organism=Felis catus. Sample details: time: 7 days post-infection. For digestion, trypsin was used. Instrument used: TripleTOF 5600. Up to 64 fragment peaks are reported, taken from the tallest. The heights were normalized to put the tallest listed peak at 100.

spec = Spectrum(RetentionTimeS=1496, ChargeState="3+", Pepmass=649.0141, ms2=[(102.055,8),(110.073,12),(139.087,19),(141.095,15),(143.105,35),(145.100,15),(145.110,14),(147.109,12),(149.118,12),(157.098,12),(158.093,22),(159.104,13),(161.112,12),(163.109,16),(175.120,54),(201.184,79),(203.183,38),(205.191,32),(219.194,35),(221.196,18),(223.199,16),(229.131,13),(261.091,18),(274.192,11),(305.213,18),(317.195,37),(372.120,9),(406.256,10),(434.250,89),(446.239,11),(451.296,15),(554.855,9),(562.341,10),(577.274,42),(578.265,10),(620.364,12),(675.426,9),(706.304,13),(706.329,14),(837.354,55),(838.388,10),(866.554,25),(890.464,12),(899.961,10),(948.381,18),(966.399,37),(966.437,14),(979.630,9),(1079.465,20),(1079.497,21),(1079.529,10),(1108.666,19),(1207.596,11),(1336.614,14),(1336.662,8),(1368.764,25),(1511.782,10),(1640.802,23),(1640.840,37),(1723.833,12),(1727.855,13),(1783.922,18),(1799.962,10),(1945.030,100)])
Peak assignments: E immonium at 102.055, y1-NH3 at 158.093, y1 at 175.120, y2-NH3 at 229.131, whole tag at 305.213, y3 at 317.195, a1 at 406.256, b1 at 434.250, y4 at 446.239, b4++ at 554.855, y5 at 577.274, b5++ at 620.364, y6 at 706.329, y7 at 837.354, b2 at 866.554, y8-H2O at 948.381, y8 at 966.399, b3 at 979.630, y9 at 1079.497, b4 at 1108.666, b6 at 1368.764, y10 at 1511.782, prec at 1945.030
Peptide: [iTRAQ8plex]-EK[iTRAQ8plex]LEMEMEAAR (very high, 99%)
Chemical formula: C68[13C]14H141N21[15N]2O26S2 | Theoretical neutral mass: 1944.0270 Da | Mass error: -3.3 ppm | Share of listed intensity explained: 48% | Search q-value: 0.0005 | From protein: RRM domain-containing protein (NONO, A0ABI7X1L1) | Residues: 293-303 | Species: Felis catus | Observed mass: 1944.020 Da | Order taken from the database: none